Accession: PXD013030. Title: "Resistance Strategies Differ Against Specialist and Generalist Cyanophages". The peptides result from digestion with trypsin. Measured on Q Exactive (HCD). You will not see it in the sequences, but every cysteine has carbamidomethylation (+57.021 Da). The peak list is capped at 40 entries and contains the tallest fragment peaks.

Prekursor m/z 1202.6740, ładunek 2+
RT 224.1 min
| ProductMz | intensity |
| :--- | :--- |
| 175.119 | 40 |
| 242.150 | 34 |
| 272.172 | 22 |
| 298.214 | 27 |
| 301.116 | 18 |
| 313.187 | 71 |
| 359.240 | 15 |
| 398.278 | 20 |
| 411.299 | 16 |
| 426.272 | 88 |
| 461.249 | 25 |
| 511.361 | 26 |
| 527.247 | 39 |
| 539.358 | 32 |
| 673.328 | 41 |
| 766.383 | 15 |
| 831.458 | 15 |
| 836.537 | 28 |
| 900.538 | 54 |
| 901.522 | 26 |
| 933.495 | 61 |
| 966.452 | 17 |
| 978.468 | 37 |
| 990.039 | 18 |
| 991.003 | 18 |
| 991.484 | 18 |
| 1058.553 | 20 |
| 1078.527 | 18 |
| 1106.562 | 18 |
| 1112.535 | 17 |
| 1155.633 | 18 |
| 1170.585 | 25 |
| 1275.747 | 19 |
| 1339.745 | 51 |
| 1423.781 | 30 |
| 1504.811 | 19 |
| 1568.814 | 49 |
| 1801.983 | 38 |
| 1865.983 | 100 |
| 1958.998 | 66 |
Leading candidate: LQALLPSIGGDPVQDPALLLAM(+15.99)R, probable, 90%
PTMs: oxidation on M22
Explained intensity: 63%
Bond coverage: 8 of 22
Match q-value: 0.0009
Observed mass: 2403.333 Da
Peak annotations:
m/z 175.119: y1
m/z 242.150: b2
m/z 298.214: internal-ALL
m/z 313.187: b3
m/z 398.278: a4
m/z 411.299: internal-ALLL
m/z 426.272: b4
m/z 511.361: a5
m/z 527.247: internal-PSIGGD
m/z 539.358: b5
m/z 836.537: y8-CH4SO
m/z 900.538: y8
m/z 933.495: y18²⁺
m/z 990.039: y19²⁺
m/z 1275.747: y12-CH4SO
m/z 1339.745: y12
m/z 1504.811: b15
m/z 1568.814: y15
m/z 1801.983: y18-CH4SO
m/z 1865.983: y18